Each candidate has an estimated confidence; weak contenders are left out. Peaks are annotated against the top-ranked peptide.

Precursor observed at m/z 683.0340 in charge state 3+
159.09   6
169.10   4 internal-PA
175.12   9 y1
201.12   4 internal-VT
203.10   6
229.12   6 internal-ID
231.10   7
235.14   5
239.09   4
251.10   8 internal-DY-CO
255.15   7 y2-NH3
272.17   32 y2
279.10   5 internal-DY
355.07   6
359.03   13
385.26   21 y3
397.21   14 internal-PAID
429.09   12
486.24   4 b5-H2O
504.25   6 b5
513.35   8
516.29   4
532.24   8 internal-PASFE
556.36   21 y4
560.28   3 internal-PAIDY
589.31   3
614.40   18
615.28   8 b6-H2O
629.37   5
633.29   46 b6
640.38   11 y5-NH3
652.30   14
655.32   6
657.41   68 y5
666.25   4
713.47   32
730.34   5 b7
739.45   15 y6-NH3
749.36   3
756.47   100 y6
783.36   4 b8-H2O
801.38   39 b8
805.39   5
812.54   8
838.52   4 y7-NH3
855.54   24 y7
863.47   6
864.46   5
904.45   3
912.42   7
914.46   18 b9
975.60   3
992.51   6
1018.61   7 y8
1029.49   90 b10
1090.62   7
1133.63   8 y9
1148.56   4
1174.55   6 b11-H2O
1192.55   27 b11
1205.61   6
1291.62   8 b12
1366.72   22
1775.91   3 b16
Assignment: TPASFEPAIDYVVTK(+43.01)IPR [90%]
Modified residues: carbamylation on K15 | Error: +0.8 ppm | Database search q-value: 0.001 | Taxon: Pseudomonas aeruginosa | Neutral mass: 2046.080 Da | Residues whose order the peaks leave open: T1-F5

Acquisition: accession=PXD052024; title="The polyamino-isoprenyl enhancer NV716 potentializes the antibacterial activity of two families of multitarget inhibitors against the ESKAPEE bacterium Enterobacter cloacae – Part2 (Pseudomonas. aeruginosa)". The sample was obtained from Pseudomonas aeruginosa BWHPSA046. The sample: strain: PAO1; material: total cell lysate; extract: streptavidin enrichment of desthiobiotin-clicked proteins. The protease used was trypsin. Note that the instrument was Q Exactive Plus. Where isotope peaks gave a fragment's charge, it was converted to its singly charged m/z.